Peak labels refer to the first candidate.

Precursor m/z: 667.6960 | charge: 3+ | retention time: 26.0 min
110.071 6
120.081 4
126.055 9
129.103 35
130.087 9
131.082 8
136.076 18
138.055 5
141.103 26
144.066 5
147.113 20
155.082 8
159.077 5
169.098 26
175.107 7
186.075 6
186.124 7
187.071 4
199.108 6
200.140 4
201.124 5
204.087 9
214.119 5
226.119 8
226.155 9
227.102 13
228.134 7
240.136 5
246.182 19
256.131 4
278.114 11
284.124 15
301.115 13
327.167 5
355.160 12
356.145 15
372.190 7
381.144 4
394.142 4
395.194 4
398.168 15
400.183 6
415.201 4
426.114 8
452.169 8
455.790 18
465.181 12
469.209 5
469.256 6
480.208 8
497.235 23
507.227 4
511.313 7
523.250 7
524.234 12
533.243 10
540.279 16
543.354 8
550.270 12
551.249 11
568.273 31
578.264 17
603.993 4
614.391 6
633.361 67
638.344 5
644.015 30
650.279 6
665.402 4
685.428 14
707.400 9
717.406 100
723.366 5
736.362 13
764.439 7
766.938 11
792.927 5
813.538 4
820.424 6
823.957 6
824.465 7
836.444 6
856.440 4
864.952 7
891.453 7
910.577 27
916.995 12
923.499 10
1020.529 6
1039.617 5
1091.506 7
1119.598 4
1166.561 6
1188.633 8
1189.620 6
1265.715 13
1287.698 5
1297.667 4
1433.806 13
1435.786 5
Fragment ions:
y1-H2O: 129.10
y1-NH3: 130.09
a2: 141.10
y1: 147.11
int(PG): 155.08
int(GE-CO): 159.08
b2: 169.10
int(NV-CO): 186.12
int(GE): 187.07
int(PT): 199.11
int(KA): 200.14
int(TV): 201.12
int(NV): 214.12
b3: 226.12
int(PK): 226.16
int(PE): 227.10
int(AAP): 240.14
y2: 246.18
int(PGE): 284.12
int(GEN): 301.12
a4: 327.17
b4: 355.16
int(PEE): 356.15
int(PAPE): 395.19
int(PGEN): 398.17
int(GENV): 400.18
y9++: 455.79
b5: 469.21
int(PGENV): 497.24
y10-H2O++: 511.31
int(PAPEE): 524.23
a6: 540.28
y5: 543.35
b6-H2O: 550.27
b6-NH3: 551.25
b6: 568.27
y6: 614.39
y12++: 633.36
y19+++: 644.02
y7: 685.43
y14++: 717.41
b8: 736.36
y15++: 766.94
y16++: 823.96
y16++ iso1: 824.47
y9: 910.58
y18++: 917.00
y10: 1039.62
b11: 1091.51
y12: 1265.72
y14: 1433.81
Possible identities:
1. APGENVPAPEEPKAAPTVVK [99%]
Formula: C89H145N23O29; Calculated monoisotopic mass: 2000.0579 Da; Bonds covered: 14 of 19; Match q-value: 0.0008; Observed mass: 2000.066 Da; Residues the ladder does not order: P7-A8, P9-E10, P12-K13, P16-V18

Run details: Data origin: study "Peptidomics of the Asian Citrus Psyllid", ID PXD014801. The sample was sourced from Diaphorina citri. The study develops methods to extract endogenous peptides from the Asian citrus psyllid, the insect vector of the bacteria causing Huanglongbing, and describes its native peptidome with a focus on candidate neuropeptides. Phenol, chloroform/methanol and TCA/acetone extraction methods were compared. Enzyme: none (no digestion step). Instrument used: Orbitrap Fusion Lumos.